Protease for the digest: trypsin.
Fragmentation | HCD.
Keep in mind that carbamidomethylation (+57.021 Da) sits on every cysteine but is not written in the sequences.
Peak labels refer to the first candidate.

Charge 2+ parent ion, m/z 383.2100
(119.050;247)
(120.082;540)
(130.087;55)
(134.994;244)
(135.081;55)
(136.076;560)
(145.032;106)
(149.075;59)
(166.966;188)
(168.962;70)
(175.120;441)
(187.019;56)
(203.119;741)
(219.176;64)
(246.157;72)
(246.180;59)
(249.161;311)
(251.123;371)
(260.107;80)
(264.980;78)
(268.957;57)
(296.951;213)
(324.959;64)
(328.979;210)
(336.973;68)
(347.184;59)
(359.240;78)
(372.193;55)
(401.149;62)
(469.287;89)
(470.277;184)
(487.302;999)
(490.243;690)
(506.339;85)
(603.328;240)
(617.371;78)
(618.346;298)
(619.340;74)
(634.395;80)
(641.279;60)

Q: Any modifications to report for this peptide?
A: No, none.

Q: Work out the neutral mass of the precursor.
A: Result 764.405 Da; calc: (m/z − 1.00728) × 2.

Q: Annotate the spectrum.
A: {"y4": 487.30, "immonium F": 120.08, "y1": 175.12, "a2": 251.12, "y5": 618.35, "y4-NH3": 470.28, "y4-H2O": 469.29, "y3": 359.24, "y2": 246.16}

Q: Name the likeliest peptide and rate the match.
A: FMQLAR [98%]

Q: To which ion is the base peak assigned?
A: m/z 487.302 is assigned as y4, that is, the last 4 residues (QLAR), charge 1+.

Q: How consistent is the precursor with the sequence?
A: With a calculated m/z of 383.2074, the error comes to +6.7 ppm.